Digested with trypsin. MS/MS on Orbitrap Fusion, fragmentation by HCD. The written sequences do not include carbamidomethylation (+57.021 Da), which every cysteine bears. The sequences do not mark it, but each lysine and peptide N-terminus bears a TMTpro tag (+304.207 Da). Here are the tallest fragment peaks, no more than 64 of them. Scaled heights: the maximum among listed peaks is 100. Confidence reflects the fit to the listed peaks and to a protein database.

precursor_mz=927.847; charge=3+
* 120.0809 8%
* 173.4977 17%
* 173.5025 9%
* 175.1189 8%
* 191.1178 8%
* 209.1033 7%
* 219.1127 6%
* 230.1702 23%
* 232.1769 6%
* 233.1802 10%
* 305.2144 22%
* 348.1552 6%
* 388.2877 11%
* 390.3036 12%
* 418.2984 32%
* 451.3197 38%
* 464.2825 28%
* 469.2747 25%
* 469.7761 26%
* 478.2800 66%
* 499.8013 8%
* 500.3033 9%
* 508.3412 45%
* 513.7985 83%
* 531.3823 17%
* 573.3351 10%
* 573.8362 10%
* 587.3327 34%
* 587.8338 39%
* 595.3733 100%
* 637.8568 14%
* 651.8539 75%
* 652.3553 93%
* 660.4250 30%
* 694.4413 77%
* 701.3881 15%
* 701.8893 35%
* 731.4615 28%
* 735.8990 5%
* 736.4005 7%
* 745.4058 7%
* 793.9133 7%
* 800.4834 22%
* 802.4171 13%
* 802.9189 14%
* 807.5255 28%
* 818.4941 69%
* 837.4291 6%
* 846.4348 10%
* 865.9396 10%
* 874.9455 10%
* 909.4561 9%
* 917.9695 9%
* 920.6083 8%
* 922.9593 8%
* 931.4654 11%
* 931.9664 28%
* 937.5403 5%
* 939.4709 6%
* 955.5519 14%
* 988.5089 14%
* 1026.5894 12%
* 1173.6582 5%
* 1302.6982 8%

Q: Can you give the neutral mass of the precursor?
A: Neutral mass = 3 × (m/z − 1.00728) = 2780.519 Da.

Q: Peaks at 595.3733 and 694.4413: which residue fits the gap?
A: The step is 99.0680; valine (V) has residue mass 99.0684 and matches it.

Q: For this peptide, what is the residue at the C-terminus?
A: K (lysine).

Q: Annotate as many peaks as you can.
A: 451.3197 y1 +K, 508.3412 y2 +G, 595.3733 y3 +S, 694.4413 y4 +V, 807.5255 y5 +I, 920.6083 y6 +L, 418.2984 b1 +L, 531.3823 b2 +L, 660.4250 b3 +E, 731.4615 b4 +A, 818.4941 b5 +S, 955.5519 b6 +H, 478.2800 b6^2+, 1026.5894 b7 +A, 513.7985 b7^2+, 1173.6582 b8 +F, 587.3327 b8^2+, 1302.6982 b9 +E, 651.8539 b9^2+, 701.3881 b10^2+ +V, 802.4171 b12^2+ +SD, 931.4654 b15^2+ +SGN, 800.4834 b5-H2O, 937.5403 b6-H2O, 469.2747 b6-H2O^2+, 735.8990 b11-H2O^2+, 922.9593 b15-NH3^2+, 390.3036 a1, 191.1178 internal AF-CO, 209.1033 internal HA, 219.1127 internal AF, 348.1552 internal AFE, 120.0809 immonium F, 305.2144 intact tag, 469.7761 b6-H2O^2+ M+1, 587.8338 b8^2+ M+1, 652.3553 b9^2+ M+1, 736.4005 b11-H2O^2+ M+1, 802.9189 b12^2+ M+1

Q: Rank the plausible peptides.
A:
  LLEASHAFEVSDSGNLIVSGK | secure

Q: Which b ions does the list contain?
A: b1, b2, b3, b4, b5, b6, b7, b8, b9, b10, b12 and b15.

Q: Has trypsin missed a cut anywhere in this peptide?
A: Missed sites: 0.

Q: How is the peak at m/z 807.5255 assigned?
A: m/z 807.5255 is assigned as y5, that is, the last 5 residues (IVSGK), charge 1+.

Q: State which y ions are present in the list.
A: y1, y2, y3, y4, y5 and y6.